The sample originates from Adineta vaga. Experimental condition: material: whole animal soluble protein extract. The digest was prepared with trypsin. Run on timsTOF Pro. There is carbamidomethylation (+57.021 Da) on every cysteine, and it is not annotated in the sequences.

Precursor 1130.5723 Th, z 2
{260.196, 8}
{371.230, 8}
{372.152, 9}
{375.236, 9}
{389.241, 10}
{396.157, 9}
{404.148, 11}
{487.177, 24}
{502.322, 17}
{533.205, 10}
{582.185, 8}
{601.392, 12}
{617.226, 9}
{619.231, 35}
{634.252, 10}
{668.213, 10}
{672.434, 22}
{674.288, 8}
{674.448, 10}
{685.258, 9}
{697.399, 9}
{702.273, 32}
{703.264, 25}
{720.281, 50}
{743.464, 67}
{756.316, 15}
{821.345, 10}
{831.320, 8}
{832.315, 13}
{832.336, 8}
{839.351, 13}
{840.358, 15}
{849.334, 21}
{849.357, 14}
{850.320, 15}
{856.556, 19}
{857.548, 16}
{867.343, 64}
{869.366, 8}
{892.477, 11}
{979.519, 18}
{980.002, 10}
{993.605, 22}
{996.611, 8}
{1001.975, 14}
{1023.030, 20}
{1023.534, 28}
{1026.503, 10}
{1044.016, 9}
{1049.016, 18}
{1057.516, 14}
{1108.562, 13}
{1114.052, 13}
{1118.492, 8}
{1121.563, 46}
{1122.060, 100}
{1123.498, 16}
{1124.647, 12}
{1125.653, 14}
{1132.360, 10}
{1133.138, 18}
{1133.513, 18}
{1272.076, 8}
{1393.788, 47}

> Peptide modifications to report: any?
Nope.

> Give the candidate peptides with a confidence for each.
SQSSNDTFPTAMHIAAVLELK
Chance of being right: 99%

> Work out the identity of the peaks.
mz,ion
260.20,y2
389.24,y3
502.32,y4
601.39,y5
672.43,y6
743.46,y7
856.56,y8
993.61,y9
1124.65,y10
1393.79,y13
697.40,y13^2+
979.52,y18^2+
1023.03,y19^2+
619.23,b6
720.28,b7
867.34,b8
1057.52,b20^2+
371.23,y3-H2O
372.15,b4-H2O
487.18,b5-NH3
702.27,b7-H2O
703.26,b7-NH3
849.33,b8-H2O
850.32,b8-NH3
1118.49,b11-H2O
1049.02,b20-NH3^2+
839.35,a8
1121.56,parent-H2O^2+
1122.06,parent-NH3^2+
1023.53,y19^2+ isotope
1125.65,y10 isotope